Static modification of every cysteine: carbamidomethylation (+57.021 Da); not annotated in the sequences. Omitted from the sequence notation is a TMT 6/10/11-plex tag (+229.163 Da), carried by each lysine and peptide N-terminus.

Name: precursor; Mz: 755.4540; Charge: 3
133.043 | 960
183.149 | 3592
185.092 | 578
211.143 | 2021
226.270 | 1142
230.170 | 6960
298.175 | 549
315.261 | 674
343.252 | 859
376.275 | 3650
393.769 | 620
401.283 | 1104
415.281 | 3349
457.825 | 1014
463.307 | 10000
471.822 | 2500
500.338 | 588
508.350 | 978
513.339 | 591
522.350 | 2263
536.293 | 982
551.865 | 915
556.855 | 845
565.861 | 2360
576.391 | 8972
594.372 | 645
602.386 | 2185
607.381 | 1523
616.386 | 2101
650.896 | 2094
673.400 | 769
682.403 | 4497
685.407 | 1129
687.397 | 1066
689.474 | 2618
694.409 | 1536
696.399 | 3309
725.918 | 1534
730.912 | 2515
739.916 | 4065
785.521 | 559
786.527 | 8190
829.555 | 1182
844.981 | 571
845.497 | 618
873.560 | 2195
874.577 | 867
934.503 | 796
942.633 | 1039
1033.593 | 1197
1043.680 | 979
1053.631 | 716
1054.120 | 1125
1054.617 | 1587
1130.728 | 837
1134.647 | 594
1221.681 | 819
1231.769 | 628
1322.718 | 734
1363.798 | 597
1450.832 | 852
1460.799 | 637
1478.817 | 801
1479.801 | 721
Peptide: IKELTSTCSPIISK (99%)
Modifications: only the fixed ones
Theoretical neutral mass: 2263.3430 Da
Share of listed intensity explained: 76%
Bonds covered: 12 of 13
Protein's organism: Homo sapiens
Neutral mass: 2263.340 Da
Residues whose order the peaks leave open: K2-E3
Annotation:
376.275 → y1
463.307 → y2
576.391 → y3
689.474 → y4
786.527 → y5
393.769 → y5++
873.560 → y6
1033.593 → y7
1134.647 → y8
1221.681 → y9
1322.718 → y10
343.252 → b1
829.555 → b3
415.281 → b3++
942.633 → b4
471.822 → b4++
1043.680 → b5
522.350 → b5++
1130.728 → b6
565.861 → b6++
1231.769 → b7
616.386 → b7++
696.399 → b8++
1478.817 → b9
739.916 → b9++
844.981 → b11++
513.339 → b5-H2O++
556.855 → b6-H2O++
607.381 → b7-H2O++
687.397 → b8-H2O++
1460.799 → b9-H2O
730.912 → b9-H2O++
315.261 → a1
1450.832 → a9
183.149 → internal-PI-CO
185.092 → internal-SP
211.143 → internal-PI
298.175 → internal-SPI
133.043 → immonium C(cam)
230.170 → cleaved tag

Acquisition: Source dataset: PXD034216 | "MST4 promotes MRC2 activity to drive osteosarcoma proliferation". The sample was obtained from Homo sapiens. Experimental condition: strain: SaOS-2; material: osteosarcoma cells; tmt mix: MST4 overexpression and empty vector control, three replicates each. enzyme=trypsin. Spectra were recorded on Orbitrap Fusion using HCD fragmentation.